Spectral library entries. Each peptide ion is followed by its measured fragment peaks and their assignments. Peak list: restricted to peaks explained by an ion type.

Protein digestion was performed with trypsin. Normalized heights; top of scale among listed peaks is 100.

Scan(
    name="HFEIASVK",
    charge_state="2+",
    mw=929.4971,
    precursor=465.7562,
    mz=np.array([72.081, 84.044, 84.081, 86.096, 102.055, 110.071, 120.081, 129.102, 130.086, 147.113, 246.180, 257.139, 285.134, 333.210, 414.175, 527.261, 646.380, 793.451]),
    relInt=np.array([38, 9, 20, 100, 10, 40, 9, 25, 19, 20, 3, 10, 7, 4, 3, 3, 2, 3]),
    assignment=["V immonium", "E-H2O immonium", "K-NH3 immonium", "L/I immonium", "E immonium", "H immonium", "F immonium", "y1-H2O", "y1-NH3", "y1", "y2", "a2", "b2", "y3", "b3", "b4", "y6", "y7"]
)
Estimated confidence: 99%